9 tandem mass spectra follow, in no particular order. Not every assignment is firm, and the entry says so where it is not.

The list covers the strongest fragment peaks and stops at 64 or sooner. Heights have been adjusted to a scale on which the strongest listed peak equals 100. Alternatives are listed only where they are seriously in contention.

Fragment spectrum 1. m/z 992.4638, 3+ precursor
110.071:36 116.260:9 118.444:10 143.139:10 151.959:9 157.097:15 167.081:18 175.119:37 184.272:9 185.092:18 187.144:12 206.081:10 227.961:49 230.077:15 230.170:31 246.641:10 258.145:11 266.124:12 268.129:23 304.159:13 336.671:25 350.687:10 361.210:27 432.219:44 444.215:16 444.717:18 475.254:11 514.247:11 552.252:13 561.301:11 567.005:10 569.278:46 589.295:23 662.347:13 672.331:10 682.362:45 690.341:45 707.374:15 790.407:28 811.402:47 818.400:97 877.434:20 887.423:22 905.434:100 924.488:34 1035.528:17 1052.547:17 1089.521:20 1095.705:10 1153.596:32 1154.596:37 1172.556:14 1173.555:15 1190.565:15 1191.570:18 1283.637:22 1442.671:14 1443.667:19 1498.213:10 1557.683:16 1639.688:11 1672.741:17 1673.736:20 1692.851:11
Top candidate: [TMT6plex]-MNNTQSPSTIN[Deamidated]DC[Carbamidomethyl]ETQLELHQER (50%); alternatively [TMT6plex]-MNNTQSPSTINDC[Carbamidomethyl]ETQLELHQER at M+1 (40%)
Species: Drosophila melanogaster
Measured neutral mass: 2974.370 Da
Assignments (best match): imm H 110.071 | int. SP-CO 157.097 | int. SP-H2O 167.081 | y1 175.119 | int. SP 185.092 | intact tag 230.170 | int. HQ 266.124 | y2 304.159 | b1 361.210 | y3 432.219 | b2 475.254 | int. PSTIN[Deamidated] 514.247 | y4-NH3 552.252 | a3 561.301 | y4 569.278 | b3 589.295 | a4 662.347 | b4-H2O 672.331 | y5 682.362 | b4 690.341 | a5 790.407 | y6 811.402 | b5 818.400 | a6 877.434 | b6-H2O 887.423 | b6 905.434 | y7 924.488 | y8-NH3 1035.528 | y8 1052.547 | b8 1089.521 | y9 1153.596 | y9 M+1 1154.596 | b9-H2O 1172.556 | b9-H2O M+1 1173.555 | b9 1190.565 | b9 M+1 1191.570 | y11 1442.671 | y11 M+1 1443.667 | y12 1557.683

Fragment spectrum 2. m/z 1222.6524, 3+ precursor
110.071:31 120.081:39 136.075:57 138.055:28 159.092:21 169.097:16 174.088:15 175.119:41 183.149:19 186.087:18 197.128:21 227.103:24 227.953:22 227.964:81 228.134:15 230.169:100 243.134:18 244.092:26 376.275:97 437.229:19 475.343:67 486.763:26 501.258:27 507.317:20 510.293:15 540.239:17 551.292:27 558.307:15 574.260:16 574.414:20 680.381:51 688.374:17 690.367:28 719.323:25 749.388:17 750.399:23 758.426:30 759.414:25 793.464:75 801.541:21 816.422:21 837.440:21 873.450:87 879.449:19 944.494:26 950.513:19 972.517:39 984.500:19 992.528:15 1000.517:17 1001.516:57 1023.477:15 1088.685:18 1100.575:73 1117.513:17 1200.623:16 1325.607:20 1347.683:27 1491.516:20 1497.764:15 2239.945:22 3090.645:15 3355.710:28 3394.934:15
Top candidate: [TMT6plex]-NVDTVDAGVYTIEAINELGQDESSINLVVK[TMT6plex] at M+2 (85%); alternatively another sequence or form (15%)
Chemical formula: C154[13C]8H265N37[15N]2O56
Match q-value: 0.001
Species: Drosophila melanogaster
Measured neutral mass: 3664.935 Da (M+2 peak)
Assignments: imm Y 136.075 | int. AGV 228.134 | intact tag 230.169 | int. DAG 244.092 | y1 376.275 | y2 475.343 | b3 558.307 | y3 574.414 | b5 758.426 | y12++ 759.414 | y5 801.541 | b6 873.450 | b7 944.494 | b8 1001.516 | y8 1088.685 | b9 1100.575

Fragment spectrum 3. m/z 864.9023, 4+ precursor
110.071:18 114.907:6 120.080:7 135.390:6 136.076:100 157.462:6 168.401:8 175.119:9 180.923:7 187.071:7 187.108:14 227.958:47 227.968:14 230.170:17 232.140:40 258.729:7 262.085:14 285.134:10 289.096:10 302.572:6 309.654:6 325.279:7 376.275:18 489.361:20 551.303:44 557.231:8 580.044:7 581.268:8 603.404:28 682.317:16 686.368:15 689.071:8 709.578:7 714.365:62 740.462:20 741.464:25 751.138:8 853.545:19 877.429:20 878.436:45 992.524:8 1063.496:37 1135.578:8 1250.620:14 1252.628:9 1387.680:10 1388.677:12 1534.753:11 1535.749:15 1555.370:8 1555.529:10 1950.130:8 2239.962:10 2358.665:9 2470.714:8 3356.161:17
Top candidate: [TMT6plex]-TYGYYADVENDC[Carbamidomethyl]QIFHVC[Carbamidomethyl]LPVTYADGR at M+1 (85%); alternatively another sequence or form (15%)
Chemical formula: C151[13C]4H224N37[15N]O48S2
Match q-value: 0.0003
Species: Drosophila melanogaster
Measured neutral mass: 3455.580 Da (M+1 peak)
Assignments: imm H 110.071 | imm F 120.080 | imm Y 136.076 | y1 175.119 | int. AD 187.071 | intact tag 230.170 | y2 232.140 | int. FH 285.134 | int. C[Carbamidomethyl]Q 289.096 | b3 551.303 | y5 581.268 | y6 682.317 | a4 686.368 | b4 714.365 | b5 877.429 | y8 878.436 | b7 1063.496 | y11 1250.620 | y12 1387.680 | y12 M+1 1388.677 | y13 1534.753 | y13 M+1 1535.749

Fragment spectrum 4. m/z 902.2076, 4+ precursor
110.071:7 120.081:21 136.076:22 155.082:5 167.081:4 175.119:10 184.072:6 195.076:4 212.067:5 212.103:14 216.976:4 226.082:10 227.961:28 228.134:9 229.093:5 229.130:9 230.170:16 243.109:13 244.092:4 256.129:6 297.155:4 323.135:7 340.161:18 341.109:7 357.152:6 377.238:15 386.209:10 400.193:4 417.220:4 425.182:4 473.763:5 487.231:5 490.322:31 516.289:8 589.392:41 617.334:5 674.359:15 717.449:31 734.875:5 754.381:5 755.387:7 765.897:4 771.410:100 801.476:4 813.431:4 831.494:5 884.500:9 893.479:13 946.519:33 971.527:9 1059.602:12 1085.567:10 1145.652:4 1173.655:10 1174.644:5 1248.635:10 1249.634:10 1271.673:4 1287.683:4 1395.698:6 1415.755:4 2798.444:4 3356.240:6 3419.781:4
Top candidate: [TMT6plex]-FLVQNDLNNQNINNPNQFYNSLPGTVNQR at M+1 (70%); alternatively [TMT6plex]-FLVQNDLNNQN[Deamidated]INNPNQFYNSLPGTVNQR (15%); alternatively another sequence or form (15%)
Measured neutral mass: 3604.801 Da (M+1 peak)
Assignments (best match): imm F 120.081 | imm Y 136.076 | int. PG 155.082 | y1 175.119 | int. NP 212.103 | int. VQ 228.134 | int. NN 229.093 | intact tag 230.170 | int. QN 243.109 | int. PGT 256.129 | int. PNQ 340.161 | int. NNQ 357.152 | b1 377.238 | y7++ 386.209 | y3-NH3 400.193 | y3 417.220 | int. FYN 425.182 | int. PNQF 487.231 | b2 490.322 | y4 516.289 | b3 589.392 | y5 617.334 | y6 674.359 | b4 717.449 | y7-NH3 754.381 | y7-NH3 M+1 755.387 | y7 771.410 | b5 831.494 | y8 884.500 | b6 946.519 | y9 971.527 | b7 1059.602 | y10 1085.567 | a8 1145.652 | b8 1173.655 | y11 1248.635 | y11 M+1 1249.634 | b9 1287.683 | y12 1395.698 | b10 1415.755

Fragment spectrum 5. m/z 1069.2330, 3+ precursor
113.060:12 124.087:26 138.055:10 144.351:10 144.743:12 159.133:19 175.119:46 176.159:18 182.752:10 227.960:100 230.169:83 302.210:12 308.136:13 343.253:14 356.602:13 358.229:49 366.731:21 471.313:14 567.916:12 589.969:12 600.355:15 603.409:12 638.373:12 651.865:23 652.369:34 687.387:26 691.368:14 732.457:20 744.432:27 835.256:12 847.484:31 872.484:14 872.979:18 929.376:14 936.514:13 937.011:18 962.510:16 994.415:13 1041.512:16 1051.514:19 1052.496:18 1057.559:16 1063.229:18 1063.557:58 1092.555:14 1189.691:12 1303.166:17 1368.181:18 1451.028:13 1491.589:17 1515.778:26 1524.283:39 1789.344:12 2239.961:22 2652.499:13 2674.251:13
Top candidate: [TMT6plex]-QIESEK[TMT6plex]EALQEQLEEDDEAK[TMT6plex]R at M+1 (99%)
Chemical formula: C127[13C]12H229N32[15N]3O50
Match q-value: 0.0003
Measured neutral mass: 3204.677 Da (M+1 peak)
Assignments: y1 175.119 | intact tag 230.169 | y3++ 302.210 | b1 358.229 | y4++ 366.731 | b2 471.313 | b3 600.355 | y3 603.409 | b7++ 651.865 | b7++ M+1 652.369 | b4 687.387 | y4 732.457 | y5 847.484 | b11++ 872.484 | b11++ M+1 872.979 | b12++ 936.514 | b12++ M+1 937.011 | y6 962.510 | b14++ 1057.559 | p-NH3+++ 1063.229 | p-NH3+++ M+1 1063.557 | y18++ 1303.166 | b20++ 1515.778

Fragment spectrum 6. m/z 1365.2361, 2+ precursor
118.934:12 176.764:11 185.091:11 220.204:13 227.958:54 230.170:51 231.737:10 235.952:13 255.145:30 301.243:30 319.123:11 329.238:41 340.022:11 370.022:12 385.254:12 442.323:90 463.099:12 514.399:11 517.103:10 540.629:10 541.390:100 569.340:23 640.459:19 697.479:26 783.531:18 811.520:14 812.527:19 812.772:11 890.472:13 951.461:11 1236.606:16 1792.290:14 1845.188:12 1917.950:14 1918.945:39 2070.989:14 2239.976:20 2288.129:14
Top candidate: [TMT6plex]-VLVVGNPANTNALVC[Carbamidomethyl]SSYAPSIPR at M+1 (85%); alternatively another sequence or form (15%)
Chemical formula: C117[13C]4H199N32[15N]O36S
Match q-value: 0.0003
Species: Drosophila melanogaster
Measured neutral mass: 2728.458 Da (M+1 peak)
Assignments: int. PS 185.091 | intact tag 230.170 | y2-NH3 255.145 | a1 301.243 | b1 329.238 | y3 385.254 | b2 442.323 | b3 541.390 | y5 569.340 | b4 640.459 | b5 697.479 | a6 783.531 | b6 811.520 | b6 M+1 812.527 | y8 890.472 | y11 1236.606 | y18 1917.950 | y18 M+1 1918.945 | y20-H2O 2070.989

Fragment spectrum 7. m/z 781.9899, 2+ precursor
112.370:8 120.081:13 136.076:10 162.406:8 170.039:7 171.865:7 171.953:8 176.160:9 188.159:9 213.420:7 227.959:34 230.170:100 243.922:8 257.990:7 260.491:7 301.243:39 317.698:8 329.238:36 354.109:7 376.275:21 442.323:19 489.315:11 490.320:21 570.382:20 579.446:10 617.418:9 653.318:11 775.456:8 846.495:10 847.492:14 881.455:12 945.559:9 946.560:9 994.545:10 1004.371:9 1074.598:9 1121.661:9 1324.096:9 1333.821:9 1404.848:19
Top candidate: [TMT6plex]-VLEGFAVLQK[TMT6plex] at M+1 (99%)
Chemical formula: C68[13C]8H126N14[15N]2O18
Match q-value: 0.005
Measured neutral mass: 1561.965 Da (M+1 peak)
Assignments: imm F 120.081 | intact tag 230.170 | a1 301.243 | b1 329.238 | y1 376.275 | b2 442.323 | y3 617.418 | b5 775.456 | b6 846.495 | b6 M+1 847.492 | b7 945.559 | b7 M+1 946.560

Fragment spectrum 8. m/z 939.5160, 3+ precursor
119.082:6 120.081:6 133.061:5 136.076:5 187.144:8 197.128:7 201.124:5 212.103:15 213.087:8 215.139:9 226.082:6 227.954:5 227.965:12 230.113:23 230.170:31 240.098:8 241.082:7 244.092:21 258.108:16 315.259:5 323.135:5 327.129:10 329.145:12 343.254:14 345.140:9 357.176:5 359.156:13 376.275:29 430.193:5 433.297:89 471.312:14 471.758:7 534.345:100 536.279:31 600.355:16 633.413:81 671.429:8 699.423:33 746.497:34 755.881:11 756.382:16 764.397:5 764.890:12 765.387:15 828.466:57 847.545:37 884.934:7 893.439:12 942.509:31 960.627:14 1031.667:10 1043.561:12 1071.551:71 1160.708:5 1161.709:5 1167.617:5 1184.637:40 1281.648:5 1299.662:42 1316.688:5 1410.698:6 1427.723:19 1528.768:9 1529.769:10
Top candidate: [TMT6plex]-IQT[Formyl]VENELDQTQEALTLVTGK[TMT6plex] (90%)
Chemical formula: C116[13C]8H208N28[15N]2O43
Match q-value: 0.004
Measured neutral mass: 2815.526 Da
Assignments: int. LT-CO 187.144 | int. LT-H2O 197.128 | int. VT 201.124 | int. QT-H2O 212.103 | int. LT 215.139 | int. EN-H2O 226.082 | int. QT 230.113 | intact tag 230.170 | int. QT[Formyl]-H2O 240.098 | int. EN 244.092 | int. QT[Formyl] 258.108 | a1 315.259 | int. DQT-H2O 327.129 | int. QEA 329.145 | b1 343.254 | int. DQT 345.140 | int. QT[Formyl]V 357.176 | int. TQE 359.156 | y1 376.275 | int. TQEA 430.193 | y2 433.297 | b2 471.312 | y3 534.345 | b3 600.355 | y4 633.413 | a4 671.429 | b4 699.423 | y5 746.497 | b5 828.466 | y6 847.545 | b6 942.509 | y7 960.627 | y8 1031.667 | a7 1043.561 | b7 1071.551 | y9 1160.708 | y9 M+1 1161.709 | b8-NH3 1167.617 | b8 1184.637 | b9-H2O 1281.648 | b9 1299.662 | b10-NH3 1410.698 | b10 1427.723 | b11 1528.768 | b11 M+1 1529.769

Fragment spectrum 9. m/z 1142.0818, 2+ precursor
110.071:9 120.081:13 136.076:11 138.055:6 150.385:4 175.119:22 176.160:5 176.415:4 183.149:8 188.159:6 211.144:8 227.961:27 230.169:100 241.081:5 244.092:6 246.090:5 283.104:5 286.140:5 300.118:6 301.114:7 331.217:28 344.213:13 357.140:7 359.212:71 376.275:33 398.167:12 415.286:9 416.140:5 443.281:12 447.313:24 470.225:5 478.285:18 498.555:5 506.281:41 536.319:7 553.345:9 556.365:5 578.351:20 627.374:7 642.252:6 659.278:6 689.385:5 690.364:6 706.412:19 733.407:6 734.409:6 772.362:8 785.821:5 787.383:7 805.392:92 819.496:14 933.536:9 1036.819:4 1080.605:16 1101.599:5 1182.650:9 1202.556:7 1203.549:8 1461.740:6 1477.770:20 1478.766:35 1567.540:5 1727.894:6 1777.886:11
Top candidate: [TMT6plex]-EFPSDPANDFNIQMAK[TMT6plex] at M+1 (99%)
Chemical formula: C96[13C]8H158N22[15N]2O31S
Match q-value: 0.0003
Species: Drosophila melanogaster
Measured neutral mass: 2282.149 Da (M+1 peak)
Assignments: imm F 120.081 | intact tag 230.169 | int. PSD 300.118 | int. AND 301.114 | a1 331.217 | b1 359.212 | y1 376.275 | int. DPAN 398.167 | y2 447.313 | a2 478.285 | b2 506.281 | y3 578.351 | int. PANDFN 659.278 | y4-NH3 689.385 | b4 690.364 | y4 706.412 | b5-H2O 787.383 | b5 805.392 | y5 819.496 | y6 933.536 | y7 1080.605 | b9 1202.556 | b9 M+1 1203.549 | y11 1477.770 | y11 M+1 1478.766

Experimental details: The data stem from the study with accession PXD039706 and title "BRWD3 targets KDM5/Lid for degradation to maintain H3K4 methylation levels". Biological source: Drosophila melanogaster. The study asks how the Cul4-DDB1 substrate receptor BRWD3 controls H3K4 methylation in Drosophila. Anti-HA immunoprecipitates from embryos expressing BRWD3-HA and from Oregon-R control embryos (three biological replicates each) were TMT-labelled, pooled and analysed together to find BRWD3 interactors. The sample: material: embryos; time: 18-24 h after egg laying; extract: anti-HA immunoprecipitation; mixed conditions: BRWD3-HA IP and Oregon-R control IP, 3 replicates each. enzyme=trypsin. The spectra come from Orbitrap Fusion, and fragmentation was by HCD.